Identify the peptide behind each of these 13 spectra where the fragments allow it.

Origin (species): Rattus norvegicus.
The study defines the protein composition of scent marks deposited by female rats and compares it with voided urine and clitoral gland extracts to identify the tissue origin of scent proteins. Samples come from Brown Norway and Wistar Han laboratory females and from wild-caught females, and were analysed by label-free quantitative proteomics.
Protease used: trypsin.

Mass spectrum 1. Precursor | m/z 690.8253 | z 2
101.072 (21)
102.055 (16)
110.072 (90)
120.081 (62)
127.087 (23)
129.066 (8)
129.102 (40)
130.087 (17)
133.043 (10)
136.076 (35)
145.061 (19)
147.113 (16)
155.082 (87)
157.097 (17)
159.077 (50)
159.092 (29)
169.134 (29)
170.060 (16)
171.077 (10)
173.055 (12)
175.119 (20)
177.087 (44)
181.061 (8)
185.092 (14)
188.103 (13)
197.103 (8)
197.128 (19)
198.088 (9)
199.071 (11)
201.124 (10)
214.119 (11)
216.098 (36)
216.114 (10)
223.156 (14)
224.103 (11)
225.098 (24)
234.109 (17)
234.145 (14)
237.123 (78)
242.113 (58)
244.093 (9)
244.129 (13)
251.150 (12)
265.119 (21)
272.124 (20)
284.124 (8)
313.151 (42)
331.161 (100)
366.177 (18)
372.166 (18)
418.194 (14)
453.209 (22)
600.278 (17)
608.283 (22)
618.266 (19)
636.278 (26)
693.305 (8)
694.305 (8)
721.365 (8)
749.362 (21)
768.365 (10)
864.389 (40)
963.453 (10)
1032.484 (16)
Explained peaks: 331.161 y(4) | 110.072 H immonium | 155.082 int PG | 237.123 a(2) | 120.081 F immonium | 242.113 int SPG | 159.077 y(2)-H2O | 177.087 y(2) | 313.151 y(4)-H2O | 864.389 b(7) | 216.098 y(3)-H2O | 136.076 Y immonium | 636.278 b(5) | 225.098 int SH | 127.087 int PG-CO | 608.283 a(5) | 453.209 int SHID | 749.362 b(6) | 265.119 b(2) | 145.061 int GS | 618.266 b(5)-H2O | 372.166 int FSH | 366.177 b(6)-H2O²⁺ | 157.097 int SP-CO | 234.109 y(3) | 1032.484 b(9)-H2O | 223.156 int HI-CO | 185.092 int SP | 418.194 y(5) | 251.150 int HI | 224.103 int SPG-H2O | 963.453 b(8) | 197.103 int SH-CO | 721.365 a(6)
Proposed peptide: TYFSHIDVSPGSA [99%]
Modifications: none
Precursor mass error: +0.2 ppm

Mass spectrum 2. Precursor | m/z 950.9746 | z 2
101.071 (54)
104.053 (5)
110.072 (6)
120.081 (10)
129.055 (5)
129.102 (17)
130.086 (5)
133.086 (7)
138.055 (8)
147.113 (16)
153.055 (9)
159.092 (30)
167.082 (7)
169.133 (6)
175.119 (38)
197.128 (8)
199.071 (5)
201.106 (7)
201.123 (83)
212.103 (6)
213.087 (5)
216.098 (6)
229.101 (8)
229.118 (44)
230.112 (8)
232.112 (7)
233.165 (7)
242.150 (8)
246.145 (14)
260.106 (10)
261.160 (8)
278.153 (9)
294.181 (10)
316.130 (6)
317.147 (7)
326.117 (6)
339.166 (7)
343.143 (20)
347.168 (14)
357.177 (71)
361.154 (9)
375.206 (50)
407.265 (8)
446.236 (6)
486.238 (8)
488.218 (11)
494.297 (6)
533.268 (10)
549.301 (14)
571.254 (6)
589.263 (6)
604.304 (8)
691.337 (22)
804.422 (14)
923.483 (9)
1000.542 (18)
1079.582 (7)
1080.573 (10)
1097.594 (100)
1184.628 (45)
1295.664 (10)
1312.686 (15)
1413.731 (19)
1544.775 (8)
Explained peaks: 1097.594 y(11) | 201.123 a(2) | 357.177 b(3) | 101.071 Q immonium | 1184.628 y(12) | 229.118 b(2) | 175.119 y(1) | 691.337 y(7) | 343.143 int QMT-H2O | 1413.731 y(14) | 1000.542 y(10) | 1312.686 y(13) | 347.168 y(3) | 549.301 y(11)²⁺ | 804.422 y(8) | 488.218 b(4) | 294.181 int PPV | 533.268 y(5) | 1295.664 y(13)-NH3 | 1080.573 y(11)-NH3 | 260.106 int QM | 361.154 int QMT | 230.112 int TQ | 407.265 int PPVL | 242.150 int IQ | 604.304 y(6) | 1544.775 y(15) | 197.128 int PV | 317.147 int TQS | 339.166 b(3)-H2O | 232.112 int QM-CO | 1079.582 y(11)-H2O | 169.133 int PV-CO | 571.254 b(5)-H2O | 216.098 int QS | 446.236 y(4) | 589.263 b(5) | 494.297 int PPVLS | 212.103 int TQ-H2O | 104.053 M immonium
Proposed peptide: DIQMTQSPPVLSASVGDR [99%]
Modifications: none
Precursor mass error: -0.7 ppm
Organism: Rattus norvegicus

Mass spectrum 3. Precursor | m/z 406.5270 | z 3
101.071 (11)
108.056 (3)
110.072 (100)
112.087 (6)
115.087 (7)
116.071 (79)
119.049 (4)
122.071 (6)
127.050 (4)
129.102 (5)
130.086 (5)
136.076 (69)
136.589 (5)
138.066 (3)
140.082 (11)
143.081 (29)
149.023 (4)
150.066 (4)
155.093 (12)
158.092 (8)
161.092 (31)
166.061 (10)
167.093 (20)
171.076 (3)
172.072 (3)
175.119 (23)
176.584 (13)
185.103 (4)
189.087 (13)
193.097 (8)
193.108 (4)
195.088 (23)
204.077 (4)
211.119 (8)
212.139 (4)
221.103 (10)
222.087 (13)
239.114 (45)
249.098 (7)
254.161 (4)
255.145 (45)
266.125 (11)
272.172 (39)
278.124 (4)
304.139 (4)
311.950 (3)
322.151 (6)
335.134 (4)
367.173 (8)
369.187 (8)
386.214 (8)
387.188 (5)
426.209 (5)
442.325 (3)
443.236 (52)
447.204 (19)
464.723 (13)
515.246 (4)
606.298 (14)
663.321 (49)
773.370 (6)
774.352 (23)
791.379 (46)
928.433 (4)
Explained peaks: 110.072 H immonium | 136.076 Y immonium | 443.236 y(4) | 663.321 y(6) | 791.379 y(7) | 255.145 y(2)-NH3 | 239.114 int TH | 272.172 y(2) | 161.092 a(2) | 175.119 y(1) | 774.352 y(7)-NH3 | 606.298 y(5) | 464.723 y(8)²⁺ | 189.087 b(2) | 101.071 Q immonium | 266.125 int HQ | 221.103 int TH-H2O | 158.092 y(1)-NH3 | 369.187 y(3)-NH3 | 386.214 y(3) | 367.173 int THQ | 211.119 int TH-CO | 112.087 R-NH3 immonium | 426.209 y(4)-NH3 | 136.589 y(2)²⁺ | 335.134 int YGN | 254.161 y(2)-H2O | 515.246 y(9)²⁺ | 928.433 y(8) | 172.072 int GN | 171.076 b(2)-H2O
Proposed peptide: STTHQGYGNPR [99%]
Modifications: none
Precursor mass error: +0.6 ppm

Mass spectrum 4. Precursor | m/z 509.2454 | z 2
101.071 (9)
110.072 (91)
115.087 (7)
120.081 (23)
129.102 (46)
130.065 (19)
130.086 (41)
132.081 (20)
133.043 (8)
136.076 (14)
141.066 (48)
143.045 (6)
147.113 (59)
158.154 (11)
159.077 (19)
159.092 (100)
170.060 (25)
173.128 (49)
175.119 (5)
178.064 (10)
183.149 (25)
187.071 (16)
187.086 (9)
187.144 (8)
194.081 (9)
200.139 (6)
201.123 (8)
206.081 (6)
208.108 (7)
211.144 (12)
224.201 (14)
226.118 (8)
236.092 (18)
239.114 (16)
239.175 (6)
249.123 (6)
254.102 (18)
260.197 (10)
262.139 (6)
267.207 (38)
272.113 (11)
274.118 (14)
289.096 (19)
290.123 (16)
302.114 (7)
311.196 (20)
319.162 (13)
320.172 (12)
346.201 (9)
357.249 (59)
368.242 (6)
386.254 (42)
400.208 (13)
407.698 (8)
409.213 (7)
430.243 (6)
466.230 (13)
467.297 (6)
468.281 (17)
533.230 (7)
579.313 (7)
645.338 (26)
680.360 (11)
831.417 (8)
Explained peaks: 159.092 W immonium | 357.249 y(3) | 147.113 y(1) | 129.102 y(1)-H2O | 130.086 y(1)-NH3 | 645.338 y(5) | 159.077 a(2) | 468.281 y(4)-NH3 | 187.071 b(2) | 260.197 y(2) | 101.071 Q immonium | 407.698 y(6)-NH3²⁺ | 133.043 C(cam) immonium | 831.417 y(6) | 467.297 y(4)-H2O
Proposed peptide: ADWC[Carbamidomethyl]QPLK [99%]
Modifications: carbamidomethylation on C4
Precursor mass error: +1.3 ppm
Organism: Rattus norvegicus

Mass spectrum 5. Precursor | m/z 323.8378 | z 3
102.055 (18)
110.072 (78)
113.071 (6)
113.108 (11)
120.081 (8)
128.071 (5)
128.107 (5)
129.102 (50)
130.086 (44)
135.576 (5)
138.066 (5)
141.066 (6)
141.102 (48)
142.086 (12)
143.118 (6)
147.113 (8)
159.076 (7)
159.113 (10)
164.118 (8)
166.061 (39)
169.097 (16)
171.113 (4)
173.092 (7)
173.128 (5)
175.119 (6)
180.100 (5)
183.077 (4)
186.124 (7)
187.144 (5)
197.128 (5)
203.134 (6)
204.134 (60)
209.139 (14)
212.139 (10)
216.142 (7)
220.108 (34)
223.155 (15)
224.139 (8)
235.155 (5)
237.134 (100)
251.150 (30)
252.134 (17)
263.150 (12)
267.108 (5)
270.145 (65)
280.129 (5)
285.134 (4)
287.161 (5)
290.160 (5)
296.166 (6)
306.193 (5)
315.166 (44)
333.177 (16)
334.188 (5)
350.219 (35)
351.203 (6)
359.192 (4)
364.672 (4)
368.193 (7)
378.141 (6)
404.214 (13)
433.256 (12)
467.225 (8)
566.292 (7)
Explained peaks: 237.134 b(2) | 110.072 H immonium | 129.102 y(1)-H2O | 130.086 y(1)-NH3 | 315.166 y(2)-H2O | 350.219 b(3) | 333.177 y(2) | 209.139 a(2) | 404.214 y(3) | 433.256 b(4)-H2O | 467.225 int HLTD | 147.113 y(1) | 566.292 b(5)
Proposed peptide: VHLTDAE[Carbamidomethyl]K [75%]

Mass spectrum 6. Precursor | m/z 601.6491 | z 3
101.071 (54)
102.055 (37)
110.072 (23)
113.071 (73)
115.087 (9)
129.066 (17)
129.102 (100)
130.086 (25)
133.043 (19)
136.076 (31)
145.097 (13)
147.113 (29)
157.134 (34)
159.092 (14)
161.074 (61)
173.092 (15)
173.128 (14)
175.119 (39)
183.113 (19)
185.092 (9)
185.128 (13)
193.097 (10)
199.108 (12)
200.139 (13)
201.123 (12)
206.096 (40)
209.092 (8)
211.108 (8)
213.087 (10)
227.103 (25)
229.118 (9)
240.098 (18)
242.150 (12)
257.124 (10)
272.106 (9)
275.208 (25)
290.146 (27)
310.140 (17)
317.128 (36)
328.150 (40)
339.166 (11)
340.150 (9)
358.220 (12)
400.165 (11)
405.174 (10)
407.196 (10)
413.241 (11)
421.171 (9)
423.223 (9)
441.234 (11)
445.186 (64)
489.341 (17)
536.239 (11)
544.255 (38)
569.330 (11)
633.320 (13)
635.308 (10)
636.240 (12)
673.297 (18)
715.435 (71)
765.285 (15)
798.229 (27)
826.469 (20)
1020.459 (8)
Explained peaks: 129.102 y(1)-H2O | 715.435 y(6) | 445.186 b(3) | 161.074 a(1) | 101.071 Q immonium | 328.150 int PET | 544.255 b(4) | 102.055 E immonium | 317.128 b(2) | 147.113 y(1) | 275.208 y(2) | 130.086 y(1)-NH3 | 826.469 y(7)-NH3 | 673.297 b(5) | 489.341 y(4) | 310.140 int PET-H2O | 358.220 y(6)²⁺ | 441.234 int PETL | 413.241 y(7)-H2O²⁺ | 569.330 int PETLK
Proposed peptide: [Carbamidomethyl]-MQQVESSLQPETLKK [75%]

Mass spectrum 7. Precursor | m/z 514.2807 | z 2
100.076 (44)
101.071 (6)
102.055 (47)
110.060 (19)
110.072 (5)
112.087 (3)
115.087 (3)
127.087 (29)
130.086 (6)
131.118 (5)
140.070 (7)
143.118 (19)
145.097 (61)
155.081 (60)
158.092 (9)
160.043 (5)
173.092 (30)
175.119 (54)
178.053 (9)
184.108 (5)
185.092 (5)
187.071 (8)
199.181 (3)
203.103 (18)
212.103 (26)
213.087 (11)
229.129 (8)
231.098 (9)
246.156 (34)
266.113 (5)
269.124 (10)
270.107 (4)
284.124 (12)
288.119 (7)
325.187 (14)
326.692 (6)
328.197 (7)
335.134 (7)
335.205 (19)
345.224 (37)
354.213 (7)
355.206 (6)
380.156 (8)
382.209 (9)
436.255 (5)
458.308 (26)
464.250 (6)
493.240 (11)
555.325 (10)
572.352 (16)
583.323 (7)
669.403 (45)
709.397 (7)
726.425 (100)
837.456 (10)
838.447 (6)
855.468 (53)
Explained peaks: 726.425 y(7) | 145.097 a(2) | 155.081 b(2)-H2O | 175.119 y(1) | 855.468 y(8) | 102.055 E immonium | 669.403 y(6) | 345.224 y(3) | 246.156 y(2) | 173.092 b(2) | 212.103 int PN | 458.308 y(4) | 335.205 y(6)²⁺ | 203.103 int TE-CO | 572.352 y(5) | 325.187 int PNL | 284.124 b(3)-H2O | 213.087 int TE-H2O | 837.456 y(8)-H2O | 269.124 int GPN | 555.325 y(5)-NH3 | 382.209 int GPNL | 231.098 int TE | 158.092 y(1)-NH3 | 229.129 y(2)-NH3 | 187.071 int EG | 288.119 int TEG | 709.397 y(7)-NH3 | 328.197 y(3)-NH3 | 838.447 y(8)-NH3 | 326.692 y(6)-NH3²⁺ | 355.206 y(7)-NH3²⁺ | 184.108 int PN-CO | 270.107 int TEG-H2O | 112.087 R-NH3 immonium
Proposed peptide: ATEGPNLVAR [99%]
Modifications: none
Precursor mass error: +1.0 ppm
Organism: Rattus norvegicus

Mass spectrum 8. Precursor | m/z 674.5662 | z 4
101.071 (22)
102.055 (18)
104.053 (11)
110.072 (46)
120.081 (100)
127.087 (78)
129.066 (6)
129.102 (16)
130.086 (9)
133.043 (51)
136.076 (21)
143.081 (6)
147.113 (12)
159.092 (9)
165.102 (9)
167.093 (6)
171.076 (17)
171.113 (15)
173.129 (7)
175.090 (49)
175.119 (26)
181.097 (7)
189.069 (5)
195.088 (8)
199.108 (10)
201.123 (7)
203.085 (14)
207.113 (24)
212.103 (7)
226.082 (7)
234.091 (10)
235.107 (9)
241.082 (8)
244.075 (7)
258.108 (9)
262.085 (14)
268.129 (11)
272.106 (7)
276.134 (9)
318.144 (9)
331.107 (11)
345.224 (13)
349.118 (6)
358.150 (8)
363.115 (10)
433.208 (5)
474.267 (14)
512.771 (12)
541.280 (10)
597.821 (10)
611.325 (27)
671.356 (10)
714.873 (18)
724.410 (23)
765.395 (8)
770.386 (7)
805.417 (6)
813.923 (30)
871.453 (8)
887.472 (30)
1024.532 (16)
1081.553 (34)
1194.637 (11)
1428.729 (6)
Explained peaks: 120.081 F immonium | 133.043 C(cam) immonium | 175.090 a(2) | 110.072 H immonium | 1081.553 y(9) | 887.472 y(7) | 813.923 y(14)²⁺ | 611.325 y(5) | 175.119 y(1) | 207.113 int SF-CO | 724.410 y(6) | 101.071 Q immonium | 136.076 Y immonium | 714.873 y(12)²⁺ | 102.055 E immonium | 1024.532 y(8) | 171.113 int LG | 474.267 y(4) | 203.085 b(2) | 262.085 int C[Carbamidomethyl]T | 345.224 y(3) | 512.771 y(8)²⁺ | 104.053 M immonium | 1194.637 y(10) | 331.107 int C[Carbamidomethyl]TS-H2O | 541.280 y(9)²⁺ | 234.091 int C[Carbamidomethyl]T-CO | 363.115 b(3) | 199.108 int PT | 671.356 y(11)²⁺ | 597.821 y(10)²⁺ | 258.108 int QE | 276.134 int FQ | 235.107 int SF | 195.088 int GH | 765.395 y(13)²⁺ | 358.150 int GHY | 181.097 int PT-H2O | 212.103 int NP | 244.075 int C[Carbamidomethyl]T-H2O | 167.093 int GH-CO | 1428.729 y(12) | 349.118 int C[Carbamidomethyl]TS | 433.208 int PTSF
Proposed peptide: AMC[Carbamidomethyl]TSFQENPTSFLGHYLHEVAR [99%]
Modifications: carbamidomethylation on C3
Precursor mass error: +1.4 ppm
Organism: Rattus norvegicus

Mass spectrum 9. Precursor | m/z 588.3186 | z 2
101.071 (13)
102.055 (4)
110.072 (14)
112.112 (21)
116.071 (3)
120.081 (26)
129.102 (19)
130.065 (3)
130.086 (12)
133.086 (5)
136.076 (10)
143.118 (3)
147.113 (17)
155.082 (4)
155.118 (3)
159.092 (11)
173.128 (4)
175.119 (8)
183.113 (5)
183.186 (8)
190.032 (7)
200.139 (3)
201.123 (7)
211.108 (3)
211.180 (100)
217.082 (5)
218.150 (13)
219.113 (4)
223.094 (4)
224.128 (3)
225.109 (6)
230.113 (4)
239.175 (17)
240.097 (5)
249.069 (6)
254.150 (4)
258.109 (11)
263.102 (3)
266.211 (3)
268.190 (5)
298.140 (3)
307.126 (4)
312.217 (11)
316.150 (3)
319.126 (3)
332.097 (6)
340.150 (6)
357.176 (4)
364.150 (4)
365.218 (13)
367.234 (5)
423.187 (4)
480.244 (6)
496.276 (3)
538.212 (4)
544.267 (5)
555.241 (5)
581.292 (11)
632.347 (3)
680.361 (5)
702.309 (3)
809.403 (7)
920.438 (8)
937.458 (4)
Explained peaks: 211.180 a(2) | 120.081 F immonium | 112.112 a(1) | 129.102 y(1)-H2O | 147.113 y(1) | 239.175 b(2) | 218.150 y(2) | 365.218 y(3) | 101.071 Q immonium | 130.086 y(1)-NH3 | 581.292 y(5) | 258.109 int QE | 920.438 y(8)-NH3 | 809.403 y(7) | 201.123 y(2)-NH3 | 480.244 y(4) | 680.361 y(6) | 217.082 int TD | 367.234 b(3) | 240.097 int QE-H2O | 357.176 int VQE | 102.055 E immonium | 937.458 y(8) | 364.150 int TDF | 230.113 int QE-CO | 219.113 int FA | 316.150 int VTD | 496.276 b(4) | 298.140 int VTD-H2O | 263.102 int DF | 200.139 y(2)-H2O
Proposed peptide: [Delta:H(2)C(2)]-LVQEVTDFAK [85%]
Modifications: an acetaldehyde adduct on the N-terminus
Precursor mass error: -0.6 ppm
Organism: Rattus norvegicus

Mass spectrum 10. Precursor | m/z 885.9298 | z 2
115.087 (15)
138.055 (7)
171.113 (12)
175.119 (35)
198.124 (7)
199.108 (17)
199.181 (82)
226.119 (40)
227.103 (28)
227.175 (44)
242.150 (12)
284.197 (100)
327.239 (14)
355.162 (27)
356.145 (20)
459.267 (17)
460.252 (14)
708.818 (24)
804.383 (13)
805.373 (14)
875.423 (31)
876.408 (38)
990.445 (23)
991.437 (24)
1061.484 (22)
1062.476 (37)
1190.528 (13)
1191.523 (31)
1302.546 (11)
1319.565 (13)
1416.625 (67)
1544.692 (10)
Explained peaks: 284.197 b(3) | 199.181 a(2) | 1416.625 y(13) | 227.175 b(2) | 226.119 int PQ | 876.408 y(8) | 1062.476 y(10) | 175.119 y(1) | 1191.523 y(11) | 355.162 int PQE | 991.437 y(9) | 708.818 y(13)²⁺ | 460.252 y(4) | 805.373 y(7) | 1319.565 y(12) | 171.113 int LG | 242.150 int LGA | 1302.546 y(12)-NH3 | 1544.692 y(15) | 198.124 int PQ-CO
Proposed peptide: LLGAPQEADASEEGVQ[Deamidated]R [90%]
Modifications: deamidation on Q16
Precursor mass error: +1.1 ppm
Organism: Rattus norvegicus

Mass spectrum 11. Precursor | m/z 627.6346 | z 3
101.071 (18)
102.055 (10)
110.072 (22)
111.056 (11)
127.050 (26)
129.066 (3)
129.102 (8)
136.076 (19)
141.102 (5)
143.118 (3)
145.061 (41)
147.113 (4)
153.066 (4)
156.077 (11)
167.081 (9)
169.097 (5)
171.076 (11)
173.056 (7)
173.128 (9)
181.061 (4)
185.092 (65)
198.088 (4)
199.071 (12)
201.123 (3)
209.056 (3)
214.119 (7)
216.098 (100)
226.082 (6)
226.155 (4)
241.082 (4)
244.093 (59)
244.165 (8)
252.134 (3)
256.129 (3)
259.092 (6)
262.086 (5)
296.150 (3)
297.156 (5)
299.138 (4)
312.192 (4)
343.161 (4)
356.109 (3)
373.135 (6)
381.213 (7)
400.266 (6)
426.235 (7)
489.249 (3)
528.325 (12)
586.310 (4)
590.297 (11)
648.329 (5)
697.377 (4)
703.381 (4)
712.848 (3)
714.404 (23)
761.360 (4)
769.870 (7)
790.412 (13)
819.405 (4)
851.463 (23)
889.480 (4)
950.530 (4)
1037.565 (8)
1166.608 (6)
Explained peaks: 216.098 a(2) | 244.093 b(2) | 145.061 a(1) | 714.404 y(5) | 851.463 y(6) | 110.072 H immonium | 101.071 Q immonium | 528.325 y(4) | 102.055 E immonium | 1037.565 y(8) | 129.102 y(1)-H2O | 244.165 y(2) | 426.235 y(6)²⁺ | 173.056 b(1) | 214.119 int VN | 769.870 y(12)²⁺ | 400.266 y(3) | 1166.608 y(9) | 373.135 int NEE | 259.092 int EE | 226.082 b(2)-H2O | 648.329 y(10)²⁺ | 950.530 y(7) | 241.082 int EE-H2O | 343.161 b(3) | 226.155 y(2)-H2O | 147.113 y(1) | 761.360 y(12)-NH3²⁺ | 697.377 y(5)-NH3 | 819.405 y(13)²⁺ | 712.848 y(11)²⁺
Proposed peptide: [Carbamidomethyl]-DAVNEEESVHWQRPK [75%]; alternatively D[Carbamidomethyl]AVNEEESVHWQRPK [15%]
The fragments leave the site open.

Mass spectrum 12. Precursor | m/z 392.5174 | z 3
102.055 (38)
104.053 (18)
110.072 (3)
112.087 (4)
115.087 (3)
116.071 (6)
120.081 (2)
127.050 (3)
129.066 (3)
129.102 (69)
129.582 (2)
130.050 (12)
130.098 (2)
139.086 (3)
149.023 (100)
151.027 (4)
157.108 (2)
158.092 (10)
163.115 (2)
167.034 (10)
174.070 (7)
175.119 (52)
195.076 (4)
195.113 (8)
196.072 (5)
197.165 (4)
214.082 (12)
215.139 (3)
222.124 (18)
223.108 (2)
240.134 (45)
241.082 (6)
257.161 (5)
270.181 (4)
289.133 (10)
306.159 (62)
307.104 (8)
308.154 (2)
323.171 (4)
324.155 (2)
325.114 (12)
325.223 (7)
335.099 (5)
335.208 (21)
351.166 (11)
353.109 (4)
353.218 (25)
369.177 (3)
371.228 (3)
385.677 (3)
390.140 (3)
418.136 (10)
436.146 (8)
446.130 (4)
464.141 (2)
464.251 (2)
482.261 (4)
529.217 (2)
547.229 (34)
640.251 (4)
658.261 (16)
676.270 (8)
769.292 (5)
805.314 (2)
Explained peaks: 306.159 y(2) | 175.119 y(1) | 240.134 b(2)-H2O | 102.055 a(1) | 547.229 y(5) | 353.218 b(3)-H2O | 104.053 M immonium | 658.261 y(6)-H2O | 289.133 y(2)-NH3 | 158.092 y(1)-NH3 | 676.270 y(6) | 482.261 b(4)-H2O | 112.087 R-NH3 immonium | 371.228 b(3) | 805.314 y(7) | 529.217 y(5)-H2O | 157.108 y(1)-H2O
Proposed peptide: EKIEEN[Ammonia-loss]GSMR [70%]

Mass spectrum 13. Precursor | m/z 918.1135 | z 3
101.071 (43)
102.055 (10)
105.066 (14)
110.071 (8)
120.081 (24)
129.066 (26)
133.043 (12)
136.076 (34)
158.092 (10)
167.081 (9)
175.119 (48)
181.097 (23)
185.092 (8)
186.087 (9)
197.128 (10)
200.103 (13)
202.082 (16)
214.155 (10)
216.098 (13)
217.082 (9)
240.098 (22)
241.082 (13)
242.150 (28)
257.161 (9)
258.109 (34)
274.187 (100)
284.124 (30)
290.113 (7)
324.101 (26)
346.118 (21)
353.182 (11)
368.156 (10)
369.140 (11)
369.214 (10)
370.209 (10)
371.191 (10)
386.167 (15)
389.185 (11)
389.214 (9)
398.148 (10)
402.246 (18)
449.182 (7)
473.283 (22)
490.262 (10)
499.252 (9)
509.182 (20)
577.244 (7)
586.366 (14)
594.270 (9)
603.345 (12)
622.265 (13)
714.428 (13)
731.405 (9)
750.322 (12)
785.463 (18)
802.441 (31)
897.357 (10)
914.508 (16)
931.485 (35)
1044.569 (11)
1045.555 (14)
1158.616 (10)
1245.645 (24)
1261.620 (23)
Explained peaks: 274.187 y(2) | 175.119 y(1) | 101.071 Q immonium | 136.076 Y immonium | 324.101 b(2) | 1261.620 y(11) | 473.283 y(4) | 346.118 int C[Carbamidomethyl]GQ | 509.182 b(4) | 402.246 y(3) | 785.463 y(7) | 914.508 y(8) | 386.167 int QEQ | 1045.555 y(9) | 586.366 y(5) | 714.428 y(6) | 622.265 b(5) | 133.043 C(cam) immonium | 750.322 b(6) | 353.182 int IQE-H2O | 102.055 E immonium | 368.156 int QEQ-H2O | 370.209 int QLQ | 371.191 int IQE | 158.092 y(1)-NH3 | 499.252 int QIQE | 257.161 y(2)-NH3 | 594.270 a(5)
Proposed peptide: YC[Carbamidomethyl]GQLQQIQEQISEMEAQLAQVR at M+2 [95%]
Modifications: carbamidomethylation on C2